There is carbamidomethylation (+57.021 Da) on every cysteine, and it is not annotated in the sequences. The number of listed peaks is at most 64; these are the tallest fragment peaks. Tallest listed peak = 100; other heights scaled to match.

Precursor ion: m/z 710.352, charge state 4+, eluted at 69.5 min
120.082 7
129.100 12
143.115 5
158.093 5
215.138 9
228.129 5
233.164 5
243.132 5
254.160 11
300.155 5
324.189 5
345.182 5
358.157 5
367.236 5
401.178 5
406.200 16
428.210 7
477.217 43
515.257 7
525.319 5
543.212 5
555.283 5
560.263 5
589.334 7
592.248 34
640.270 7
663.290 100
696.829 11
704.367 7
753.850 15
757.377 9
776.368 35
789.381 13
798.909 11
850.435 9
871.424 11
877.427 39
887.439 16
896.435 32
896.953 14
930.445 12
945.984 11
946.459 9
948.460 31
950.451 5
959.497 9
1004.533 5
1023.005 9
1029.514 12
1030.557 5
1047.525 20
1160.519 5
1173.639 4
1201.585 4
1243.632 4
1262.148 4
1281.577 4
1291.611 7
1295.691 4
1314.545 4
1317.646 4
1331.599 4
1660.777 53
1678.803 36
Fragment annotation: 663.290 is y6 | 1660.777 is b15-H2O | 477.217 is y4 | 877.427 is y8 | 1678.803 is b15 | 776.368 is y7 | 592.248 is y5 | 896.435 is b16 2+ | 948.460 is y9 | 1047.525 is y10 | 887.439 is b16-H2O 2+ | 753.850 is b13 2+ | 789.381 is b14 2+ | 930.445 is y9-H2O | 1029.514 is y10-H2O | 945.984 is b17 2+ | 696.829 is b12 2+ | 1023.005 is b19-H2O 2+ | 215.138 is internal TI | 515.257 is y10-H2O 2+ | 120.082 is imm(F) | 1291.611 is b11 | 300.155 is internal LAD | 560.263 is b15 3+ | 158.093 is y1-NH3 | 401.178 is internal NTNA | 1160.519 is b10-NH3 | 1243.632 is y12-H2O
Leading candidate: KPGM[Oxidation]TRDDLFNTNATIVATLADACAR, fairly high, 90%
PTMs: oxidation on M4 | Molecular formula: C118H196N36O41S2 | Order taken from the database: K1-N11, A23-R26

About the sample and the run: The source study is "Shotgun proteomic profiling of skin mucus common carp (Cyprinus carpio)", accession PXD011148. This sample is of Cyprinus carpio origin. The sample: material: skin mucus; treatment: Ichthyophthirius multifiliis exposure by cohabitation; time: 9 days post-exposure; group: exposed 9 days. The sample was digested using trypsin. Spectra from TripleTOF 5600.